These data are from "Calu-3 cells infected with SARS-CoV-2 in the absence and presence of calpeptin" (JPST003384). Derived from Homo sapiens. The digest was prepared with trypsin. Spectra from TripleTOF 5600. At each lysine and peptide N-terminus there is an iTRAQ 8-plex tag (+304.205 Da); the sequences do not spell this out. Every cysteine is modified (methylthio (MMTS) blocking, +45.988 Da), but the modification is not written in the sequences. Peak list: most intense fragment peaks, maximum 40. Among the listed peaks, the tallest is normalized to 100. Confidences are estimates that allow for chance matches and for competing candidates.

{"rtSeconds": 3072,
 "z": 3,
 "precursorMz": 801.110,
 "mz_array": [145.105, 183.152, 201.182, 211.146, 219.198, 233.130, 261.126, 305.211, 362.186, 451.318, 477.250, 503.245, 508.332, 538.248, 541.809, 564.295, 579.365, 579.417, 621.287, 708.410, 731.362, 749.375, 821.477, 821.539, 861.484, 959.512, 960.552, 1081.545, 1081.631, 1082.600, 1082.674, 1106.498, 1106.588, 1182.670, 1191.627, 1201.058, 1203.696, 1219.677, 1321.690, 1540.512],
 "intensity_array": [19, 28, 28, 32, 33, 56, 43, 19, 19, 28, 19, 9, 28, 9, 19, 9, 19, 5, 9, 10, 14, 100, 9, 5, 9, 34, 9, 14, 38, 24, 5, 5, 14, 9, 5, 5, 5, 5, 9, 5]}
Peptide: GDSGQPLFLTPYIEAGK 0.99
PTMs: only the fixed ones
Matched intensity: 60%
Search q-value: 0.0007
Measured neutral mass: 2400.308 Da
Residues the ladder does not order: G1-S3, G4-Q5, P6-L7, P11-I13
Assignments:
int(PL): 211.146
int(PY-CO): 233.130
int(PY): 261.126
intact tag: 305.211
y1: 451.318
y2: 508.332
b3: 564.295
y3: 579.365
y4: 708.410
b5-H2O: 731.362
b5: 749.375
b7: 959.512
y7: 1081.631
b8: 1106.588
y8: 1182.670
b9: 1219.677